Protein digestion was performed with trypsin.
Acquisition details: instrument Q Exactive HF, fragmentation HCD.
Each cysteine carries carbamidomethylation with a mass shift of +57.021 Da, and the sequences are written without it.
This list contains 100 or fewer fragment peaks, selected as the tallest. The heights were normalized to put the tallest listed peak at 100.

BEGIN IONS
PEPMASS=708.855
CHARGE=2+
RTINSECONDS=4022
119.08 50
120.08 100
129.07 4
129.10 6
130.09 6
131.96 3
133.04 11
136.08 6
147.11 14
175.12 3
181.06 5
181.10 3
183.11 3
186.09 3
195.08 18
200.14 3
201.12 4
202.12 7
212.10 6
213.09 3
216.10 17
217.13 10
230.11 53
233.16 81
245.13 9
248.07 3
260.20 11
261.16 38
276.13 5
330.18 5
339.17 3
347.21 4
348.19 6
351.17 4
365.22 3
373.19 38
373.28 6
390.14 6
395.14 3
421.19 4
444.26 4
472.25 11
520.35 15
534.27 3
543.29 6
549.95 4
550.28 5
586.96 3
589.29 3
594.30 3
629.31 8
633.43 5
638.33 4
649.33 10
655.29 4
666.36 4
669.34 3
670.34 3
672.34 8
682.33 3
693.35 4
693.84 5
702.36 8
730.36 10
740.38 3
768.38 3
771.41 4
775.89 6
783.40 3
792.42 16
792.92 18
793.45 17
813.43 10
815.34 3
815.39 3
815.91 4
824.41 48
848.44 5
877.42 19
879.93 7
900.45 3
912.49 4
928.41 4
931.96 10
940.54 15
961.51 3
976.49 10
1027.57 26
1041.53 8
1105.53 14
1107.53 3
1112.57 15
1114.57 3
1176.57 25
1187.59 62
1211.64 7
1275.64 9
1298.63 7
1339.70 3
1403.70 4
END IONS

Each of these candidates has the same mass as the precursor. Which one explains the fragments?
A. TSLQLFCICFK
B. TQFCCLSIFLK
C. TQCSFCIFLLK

Answer: C
The b and y ions that match come to 1 for A, 6 for B and 11 for C.

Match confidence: very strong
Ion assignments: [(120.08, "imm F"), (1187.59, "y9"), (230.11, "b2"), (1027.57, "y8"), (520.35, "y4"), (940.54, "y7"), (147.11, "y1"), (260.20, "y2"), (133.04, "imm C(cam)"), (649.33, "y10-18^2+"), (1298.63, "y10-17"), (202.12, "a2"), (390.14, "b3"), (130.09, "y1-17"), (373.28, "y3"), (129.10, "y1-18"), (212.10, "b2-18"), (633.43, "y5"), (421.19, "FCI internal"), (395.14, "CSF internal"), (534.27, "CIFL internal"), (594.30, "y9^2+"), (213.09, "b2-17")]